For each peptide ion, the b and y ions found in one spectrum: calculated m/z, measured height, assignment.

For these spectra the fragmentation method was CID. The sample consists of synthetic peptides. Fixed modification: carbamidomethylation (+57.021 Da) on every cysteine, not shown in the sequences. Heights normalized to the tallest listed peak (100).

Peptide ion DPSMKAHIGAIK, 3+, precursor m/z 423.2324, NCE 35
213.0870  8 <b2>
384.1789  15 <b7++>
388.2554  31 <y4>
484.7891  46 <y9++>
501.3395  23 <y5>
504.7502  23 <b10++>
528.3051  100 <y10++>
561.2922  23 <b11++>
576.8315  31 <y11++>

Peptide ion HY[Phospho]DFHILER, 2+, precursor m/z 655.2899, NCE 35
265.6685  4 <y4++>
304.1616  21 <y2>
322.0992  5 <b4++>
334.1979  7 <y5++>
381.0959  49 <b2>
390.6287  11 <b5++>
407.7321  12 <y6++>
417.2456  48 <y3>
447.1707  7 <b6++>
465.2456  4 <y7++>
496.1228  40 <b3>
503.7128  13 <b7++>
530.3297  58 <y4>
568.2341  33 <b8++>
586.7604  100 <y8++>
643.1912  76 <b4>
667.3886  40 <y5>
780.2501  42 <b5>
814.4570  82 <y6>
893.3342  50 <b6>
929.4839  96 <y7>
1006.4183  21 <b7>
1135.4608  56 <b8>
1172.5135  57 <y8>

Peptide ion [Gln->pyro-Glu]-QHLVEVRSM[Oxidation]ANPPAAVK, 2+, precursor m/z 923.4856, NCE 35
317.2183  4 <y3>
362.1823  12 <b3>
388.2554  2 <y4>
457.7419  2 <y9++>
461.2507  8 <b4>
485.3082  4 <y5>
501.2579  1 <y10++>
540.2687  1 <b9++>
575.7873  3 <b10++>
579.3084  3 <y11++>
582.3610  64 <y6>
590.2933  19 <b5>
628.8427  5 <y12++>
632.8088  14 <b11++>
681.3351  17 <b12++>
689.3617  14 <b6>
693.3639  4 <y13++>
696.4039  5 <y7>
729.8616  7 <b13++>
742.8981  5 <y14++>
765.3801  9 <b14++>
767.4410  10 <y8>
799.4402  3 <y15++>
800.8987  27 <b15++>
845.4628  20 <b7>
850.4329  13 <b16++>
914.4764  32 <y9>
932.4948  2 <b8>
1001.5084  4 <y10>
1079.5303  5 <b9>
1150.5674  11 <b10>
1157.6095  13 <y11>
1256.6780  13 <y12>
1264.6102  100 <b11>
1361.6631  3 <b12>
1385.7206  5 <y13>
1458.7158  3 <b13>
1484.7889  2 <y14>
1529.7529  6 <b14>
1600.7900  5 <b15>
1699.8584  3 <b16>

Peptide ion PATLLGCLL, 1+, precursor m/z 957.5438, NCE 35
270.1448  3 <b3>
383.2289  14 <b4>
405.2166  2 <y3>
496.3130  28 <b5>
553.3344  11 <b6>
575.3221  17 <y5>
688.4062  14 <y6>
713.3651  50 <b7>
789.4539  7 <y7>
826.4492  100 <b8>
860.4910  2 <y8>

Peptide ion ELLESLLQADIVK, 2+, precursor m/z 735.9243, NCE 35
243.1339  14 <b2>
246.1812  8 <y2>
356.2180  7 <b3>
359.2653  10 <y3>
474.2922  50 <y4>
485.2606  10 <b4>
545.3293  49 <y5>
558.3190  3 <y10++>
572.2926  7 <b5>
614.8610  31 <y11++>
671.4030  2 <y12++>
673.3879  83 <y6>
685.3767  33 <b6>
786.4720  100 <y7>
798.4608  29 <b7>
899.5560  27 <y8>
926.5193  18 <b8>
986.5881  64 <y9>
997.5565  32 <b9>
1112.5834  13 <b10>
1115.6306  35 <y10>
1225.6675  16 <b11>
1228.7147  16 <y11>
1324.7358  23 <b12>

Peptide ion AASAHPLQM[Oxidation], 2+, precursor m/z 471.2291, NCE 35
143.0815  6 <b2>
166.0532  42 <y1>
230.1135  5 <b3>
294.1118  17 <y2>
301.1506  2 <b4>
388.7061  11 <b8++>
400.1920  35 <y7++>
407.1959  3 <y3>
435.7105  18 <y8++>
438.2096  44 <b5>
504.2487  48 <y4>
641.3076  9 <y5>
648.3464  32 <b7>
712.3447  9 <y6>
776.4050  100 <b8>
799.3767  48 <y7>

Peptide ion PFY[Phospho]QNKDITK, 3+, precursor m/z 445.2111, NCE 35
147.1128  23 <y1>
181.1259  2 <y3++>
238.6394  1 <y4++>
245.1284  9 <b2>
248.1605  10 <y2>
302.6869  7 <y5++>
359.7083  10 <y6++>
361.2445  34 <y3>
423.7376  22 <y7++>
429.6809  21 <b6++>
476.2715  31 <y4>
487.1944  53 <b7++>
488.1581  25 <b3>
543.7365  19 <b8++>
545.2524  39 <y8++>
594.2603  21 <b9++>
604.3665  14 <y5>
616.2167  17 <b4>
618.7867  100 <y9++>
718.4094  13 <y6>
730.2596  12 <b5>
858.3546  3 <b6>
973.3815  2 <b7>